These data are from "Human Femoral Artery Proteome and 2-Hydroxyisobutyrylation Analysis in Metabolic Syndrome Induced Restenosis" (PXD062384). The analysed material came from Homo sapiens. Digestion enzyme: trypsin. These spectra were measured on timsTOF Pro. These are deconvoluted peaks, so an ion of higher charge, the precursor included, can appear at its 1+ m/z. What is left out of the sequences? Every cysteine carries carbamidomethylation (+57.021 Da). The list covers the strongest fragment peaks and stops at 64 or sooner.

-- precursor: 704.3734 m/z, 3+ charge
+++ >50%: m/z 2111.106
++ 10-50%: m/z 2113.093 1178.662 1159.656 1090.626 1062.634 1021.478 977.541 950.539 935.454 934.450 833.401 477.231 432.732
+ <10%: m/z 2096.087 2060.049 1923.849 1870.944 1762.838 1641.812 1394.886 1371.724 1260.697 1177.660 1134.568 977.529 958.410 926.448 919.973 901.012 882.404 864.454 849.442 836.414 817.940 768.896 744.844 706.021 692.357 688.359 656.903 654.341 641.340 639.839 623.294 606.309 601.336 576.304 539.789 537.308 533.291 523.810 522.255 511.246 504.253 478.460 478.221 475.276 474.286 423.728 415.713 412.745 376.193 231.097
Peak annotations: y4 = 477.231, y5 = 576.304, y7 = 833.401, y8 = 934.450, y9 = 1021.478, y9(2+) = 511.246, y10 = 1134.568, y12(2+) = 688.359, y14 = 1641.812, y16(2+) = 935.454, b7 = 864.454, b7(2+) = 432.732, b8 = 977.541, b9 = 1090.626, b10 = 1177.660, b14(2+) = 817.940, y16-H2O(2+) = 926.448, b7-H2O(2+) = 423.728, b9-NH3(2+) = 537.308, b10-H2O = 1159.656, b11-H2O = 1260.697, a9 = 1062.634, parent = 2111.106, int TE = 231.097
Putative IDs:
  LKEVHEQLLSTEQVSDQK [firm, 99%]
Formula: C90H151N25O33 | Monoisotopic mass: 2110.0906 Da | Precursor mass error: +3.7 ppm | Backbone bonds with an ion: 10 of 17 | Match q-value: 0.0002 | From protein: Multimerin-1 (MMRN1, Q13201) | Protein positions: 513-530 | Organism: Homo sapiens | Precursor neutral mass: 2110.098 Da | Residues whose order the peaks leave open: L1-K2, E3-V4, H5-E6, E12-Q13, S15-K18